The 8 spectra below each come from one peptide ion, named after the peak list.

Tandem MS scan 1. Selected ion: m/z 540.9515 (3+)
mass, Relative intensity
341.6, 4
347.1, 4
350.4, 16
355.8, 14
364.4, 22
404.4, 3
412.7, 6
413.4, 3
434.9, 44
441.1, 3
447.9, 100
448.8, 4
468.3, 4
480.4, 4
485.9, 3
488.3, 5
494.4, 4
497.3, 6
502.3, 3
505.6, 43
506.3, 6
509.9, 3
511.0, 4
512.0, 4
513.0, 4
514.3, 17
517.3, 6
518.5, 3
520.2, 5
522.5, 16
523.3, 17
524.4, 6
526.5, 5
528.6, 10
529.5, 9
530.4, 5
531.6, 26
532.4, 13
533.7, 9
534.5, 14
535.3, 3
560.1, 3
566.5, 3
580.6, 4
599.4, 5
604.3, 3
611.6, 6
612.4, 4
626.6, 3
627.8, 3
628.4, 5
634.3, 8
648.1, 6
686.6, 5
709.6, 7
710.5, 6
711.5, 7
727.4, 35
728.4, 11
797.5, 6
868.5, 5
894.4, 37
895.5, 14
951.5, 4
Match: AKQWNVPYVETSAK
Certainty: almost certain
PTMs: none
Monoisotopic mass: 1619.8308 Da
Bonds covered: 5 of 13
Stretches of unproven order: A1-K2, Q3-W4, N5-V6, V9-K14
Explained peaks: y6 = 634.3, y7 = 797.5, y8 = 894.4, y8++ = 447.9, y12++ = 711.5, b4 = 514.3, b6 = 727.4, b6++ = 364.4, b6 isotope = 728.4, y8 isotope = 895.5

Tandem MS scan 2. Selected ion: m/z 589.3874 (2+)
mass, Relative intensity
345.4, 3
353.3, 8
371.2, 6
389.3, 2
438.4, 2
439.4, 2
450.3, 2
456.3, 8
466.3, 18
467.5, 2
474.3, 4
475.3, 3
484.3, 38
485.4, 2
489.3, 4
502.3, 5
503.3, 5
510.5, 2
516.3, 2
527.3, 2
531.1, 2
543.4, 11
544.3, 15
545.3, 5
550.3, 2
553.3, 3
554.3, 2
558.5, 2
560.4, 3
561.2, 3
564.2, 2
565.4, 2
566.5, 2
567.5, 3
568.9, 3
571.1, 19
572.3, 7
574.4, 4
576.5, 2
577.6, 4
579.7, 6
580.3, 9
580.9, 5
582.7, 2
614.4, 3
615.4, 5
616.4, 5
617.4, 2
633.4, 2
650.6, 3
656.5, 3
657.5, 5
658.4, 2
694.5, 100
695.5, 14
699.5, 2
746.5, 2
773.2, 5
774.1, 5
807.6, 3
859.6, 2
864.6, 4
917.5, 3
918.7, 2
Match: LSLGIPLPVLR
Certainty: almost certain
PTMs: none
Monoisotopic mass: 1176.7594 Da
Bonds covered: 3 of 10
Stretches of unproven order: L1-L3, P6-R11
Explained peaks: y6 = 694.5, y7 = 807.6, y8 = 864.6, b4 = 371.2, b4-H2O = 353.3, a5 = 456.3, b5-H2O or y4-H2O = 466.3, y4 or b5 = 484.3, precursor-H2O++ = 580.3, y6 isotope = 695.5

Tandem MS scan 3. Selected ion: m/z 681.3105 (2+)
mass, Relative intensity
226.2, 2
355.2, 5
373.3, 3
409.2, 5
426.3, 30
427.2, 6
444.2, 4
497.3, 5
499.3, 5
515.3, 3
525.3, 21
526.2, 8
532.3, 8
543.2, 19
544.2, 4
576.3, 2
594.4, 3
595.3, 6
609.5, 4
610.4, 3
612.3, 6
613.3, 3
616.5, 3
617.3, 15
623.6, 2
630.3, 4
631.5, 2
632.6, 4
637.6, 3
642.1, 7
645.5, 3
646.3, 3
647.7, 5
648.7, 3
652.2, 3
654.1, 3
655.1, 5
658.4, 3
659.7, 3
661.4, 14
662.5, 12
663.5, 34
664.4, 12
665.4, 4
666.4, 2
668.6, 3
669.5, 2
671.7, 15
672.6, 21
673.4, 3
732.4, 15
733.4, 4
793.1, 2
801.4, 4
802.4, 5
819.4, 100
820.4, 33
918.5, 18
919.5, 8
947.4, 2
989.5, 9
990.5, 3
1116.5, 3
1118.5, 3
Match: ENEAVSAENGDVK
Certainty: almost certain
PTMs: none
Monoisotopic mass: 1360.6107 Da
Bonds covered: 8 of 12
Stretches of unproven order: E1-N2, N9-D11, V12-K13
Explained peaks: y5 = 532.3, y6 = 661.4, y7 = 732.4, y8 = 819.4, y9 = 918.5, y10 = 989.5, y11 = 1118.5, b3 = 373.3, b4 = 444.2, b5 = 543.2, b6 = 630.3, b11 = 1116.5, y8-H2O = 801.4, b2-H2O = 226.2, b3-H2O = 355.2, b4-H2O = 426.3, b5-H2O = 525.3, b6-H2O = 612.3, precursor-H2O++ = 672.6, b5 isotope = 544.2, y7 isotope = 733.4, y8 isotope = 820.4, y9 isotope = 919.5, y10 isotope = 990.5

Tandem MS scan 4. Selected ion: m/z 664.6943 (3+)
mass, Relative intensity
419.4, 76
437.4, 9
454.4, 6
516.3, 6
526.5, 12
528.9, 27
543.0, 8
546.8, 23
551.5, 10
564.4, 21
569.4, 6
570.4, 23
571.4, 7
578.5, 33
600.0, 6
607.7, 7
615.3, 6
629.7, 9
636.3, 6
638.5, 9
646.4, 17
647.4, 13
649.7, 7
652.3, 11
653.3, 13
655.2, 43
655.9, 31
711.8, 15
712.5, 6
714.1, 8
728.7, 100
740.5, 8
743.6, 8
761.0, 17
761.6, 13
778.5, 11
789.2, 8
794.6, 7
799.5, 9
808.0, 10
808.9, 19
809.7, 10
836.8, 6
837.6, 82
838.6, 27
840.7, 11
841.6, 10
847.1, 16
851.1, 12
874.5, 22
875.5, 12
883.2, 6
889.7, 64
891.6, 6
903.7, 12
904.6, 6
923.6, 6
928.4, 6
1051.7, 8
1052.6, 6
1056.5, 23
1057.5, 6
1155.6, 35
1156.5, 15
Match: TLYEYEEKVPGLPVQVK
Certainty: almost certain
PTMs: none
Monoisotopic mass: 1991.0615 Da
Bonds covered: 10 of 16
Stretches of unproven order: T1-L2, Y5-E7, P13-V16
Explained peaks: y5 = 570.4, y7 = 740.5, y8 = 837.6, y8++ = 419.4, y13++ = 743.6, y14++ = 808.0, y15++ = 889.7, b7 = 928.4, b8 = 1056.5, b8++ = 528.9, b9 = 1155.6, b9++ = 578.5, b11++ = 655.2, b12++ = 711.8, b16++ = 923.6, b5-H2O = 652.3, b9-H2O++ = 569.4, b11-H2O++ = 646.4, y5 isotope = 571.4, y8 isotope = 838.6, b8 isotope = 1057.5, b9 isotope = 1156.5

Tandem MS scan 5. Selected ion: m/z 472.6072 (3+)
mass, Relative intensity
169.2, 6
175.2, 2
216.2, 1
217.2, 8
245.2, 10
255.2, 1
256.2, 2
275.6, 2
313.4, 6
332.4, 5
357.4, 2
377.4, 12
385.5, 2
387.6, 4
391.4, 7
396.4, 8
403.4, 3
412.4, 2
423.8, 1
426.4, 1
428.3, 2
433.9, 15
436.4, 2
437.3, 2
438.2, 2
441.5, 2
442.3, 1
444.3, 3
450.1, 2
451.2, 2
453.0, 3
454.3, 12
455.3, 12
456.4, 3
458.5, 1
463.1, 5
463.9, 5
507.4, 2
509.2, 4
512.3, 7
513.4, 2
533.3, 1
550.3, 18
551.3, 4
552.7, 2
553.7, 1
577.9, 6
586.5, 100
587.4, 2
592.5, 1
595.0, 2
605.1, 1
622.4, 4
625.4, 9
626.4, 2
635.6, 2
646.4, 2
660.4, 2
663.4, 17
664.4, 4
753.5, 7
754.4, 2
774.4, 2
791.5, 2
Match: LMPVAIQLFQQK
Certainty: almost certain
PTMs: none
Monoisotopic mass: 1414.8006 Da
Bonds covered: 6 of 11
Stretches of unproven order: L1-M2, P3-A5, Q10-K12
Explained peaks: y3 = 403.4, y4 = 550.3, y5 = 663.4, y6 = 791.5, y6++ = 396.4, y7++ = 453.0, y10++ = 586.5, b2 = 245.2, b5 = 512.3, b6 = 625.4, b6++ = 313.4, b7 = 753.5, b7++ = 377.4, b8++ = 433.9, b9++ = 507.4, a2 = 217.2, b5 isotope = 513.4, y4 isotope = 551.3, y5 isotope = 664.4, b7 isotope = 754.4

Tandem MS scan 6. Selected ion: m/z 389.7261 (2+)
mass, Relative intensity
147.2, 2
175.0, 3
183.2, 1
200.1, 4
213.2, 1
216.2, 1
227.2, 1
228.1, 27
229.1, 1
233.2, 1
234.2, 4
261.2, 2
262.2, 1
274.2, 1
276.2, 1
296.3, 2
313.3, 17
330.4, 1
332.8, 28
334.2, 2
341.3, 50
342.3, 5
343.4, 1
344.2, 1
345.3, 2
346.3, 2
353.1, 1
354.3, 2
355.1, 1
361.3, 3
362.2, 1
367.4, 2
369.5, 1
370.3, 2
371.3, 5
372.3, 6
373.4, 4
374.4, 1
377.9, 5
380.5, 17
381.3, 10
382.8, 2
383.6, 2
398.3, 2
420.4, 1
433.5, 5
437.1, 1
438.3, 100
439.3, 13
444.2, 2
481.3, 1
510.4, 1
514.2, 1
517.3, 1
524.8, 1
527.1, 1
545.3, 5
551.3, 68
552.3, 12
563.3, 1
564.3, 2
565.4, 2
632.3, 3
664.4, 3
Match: GGILGFSK
Certainty: almost certain
PTMs: none
Monoisotopic mass: 777.4385 Da
Bonds covered: 7 of 7
Stretches of unproven order: none
Explained peaks: y2 = 234.2, y4 = 438.3, y5 = 551.3, y6 = 664.4, y6++ = 332.8, y7++ = 361.3, b3 = 228.1, b4 = 341.3, b5 = 398.3, b6 = 545.3, b7 = 632.3, a3 = 200.1, a4 = 313.3, a5 = 370.3, precursor-H2O++ = 380.5, y4 isotope = 439.3, y5 isotope = 552.3

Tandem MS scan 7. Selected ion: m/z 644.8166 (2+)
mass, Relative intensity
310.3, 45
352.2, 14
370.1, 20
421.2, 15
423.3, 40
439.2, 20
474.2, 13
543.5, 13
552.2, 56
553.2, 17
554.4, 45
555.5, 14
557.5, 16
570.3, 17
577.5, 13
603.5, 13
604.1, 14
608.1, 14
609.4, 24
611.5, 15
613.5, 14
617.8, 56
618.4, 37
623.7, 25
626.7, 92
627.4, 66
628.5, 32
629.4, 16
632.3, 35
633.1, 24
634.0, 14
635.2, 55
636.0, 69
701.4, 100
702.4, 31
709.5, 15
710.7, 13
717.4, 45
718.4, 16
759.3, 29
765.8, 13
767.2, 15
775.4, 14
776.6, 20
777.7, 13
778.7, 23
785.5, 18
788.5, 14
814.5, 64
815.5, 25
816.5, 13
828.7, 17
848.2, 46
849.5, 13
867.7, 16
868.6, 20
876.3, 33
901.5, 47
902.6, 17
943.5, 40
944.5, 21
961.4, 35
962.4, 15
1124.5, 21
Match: EGGGSSLFMLYK
Certainty: almost certain
PTMs: none
Monoisotopic mass: 1287.6169 Da
Bonds covered: 6 of 11
Stretches of unproven order: E1-S5, Y11-K12
Explained peaks: y2 = 310.3, y3 = 423.3, y4 = 554.4, y5 = 701.4, y6 = 814.5, y7 = 901.5, b5-H2O = 370.1, b7-H2O = 570.3, b8-H2O = 717.4, b11-H2O = 1124.5, precursor-H2O++ = 636.0, y4 isotope = 555.5, y5 isotope = 702.4, b8-H2O isotope = 718.4, y6 isotope = 815.5, y7 isotope = 902.6

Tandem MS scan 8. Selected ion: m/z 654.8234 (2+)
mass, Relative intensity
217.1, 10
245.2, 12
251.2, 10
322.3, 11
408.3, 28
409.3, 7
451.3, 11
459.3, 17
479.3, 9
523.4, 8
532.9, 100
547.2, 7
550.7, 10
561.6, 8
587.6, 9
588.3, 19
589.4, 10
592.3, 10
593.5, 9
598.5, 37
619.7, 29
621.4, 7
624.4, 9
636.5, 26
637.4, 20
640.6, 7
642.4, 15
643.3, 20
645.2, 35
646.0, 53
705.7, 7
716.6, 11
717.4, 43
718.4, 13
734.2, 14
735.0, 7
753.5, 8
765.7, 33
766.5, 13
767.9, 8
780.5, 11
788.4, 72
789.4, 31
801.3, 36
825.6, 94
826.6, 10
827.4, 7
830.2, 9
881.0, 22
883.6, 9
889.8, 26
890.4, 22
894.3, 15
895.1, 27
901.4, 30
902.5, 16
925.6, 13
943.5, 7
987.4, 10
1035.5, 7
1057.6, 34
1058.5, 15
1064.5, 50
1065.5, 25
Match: IMYLAEEHFR
Certainty: almost certain
PTMs: none
Monoisotopic mass: 1307.6332 Da
Bonds covered: 8 of 9
Stretches of unproven order: F9-R10
Explained peaks: y2 = 322.3, y3 = 459.3, y4 = 588.3, y5 = 717.4, y6 = 788.4, y7 = 901.4, y7++ = 451.3, y8 = 1064.5, y8++ = 532.9, y9++ = 598.5, b2 = 245.2, b3 = 408.3, b5 = 592.3, b8 = 987.4, a2 = 217.1, precursor-H2O++ = 646.0, b3 isotope = 409.3, y5 isotope = 718.4, y6 isotope = 789.4, y7 isotope = 902.5, y8 isotope = 1065.5

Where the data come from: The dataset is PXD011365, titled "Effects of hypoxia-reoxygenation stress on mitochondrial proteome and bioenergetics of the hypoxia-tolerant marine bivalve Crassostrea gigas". Sample from Magallana gigas. Proteolysis: trypsin. Fragment masses are of low resolution, good to about 0.5 m/z.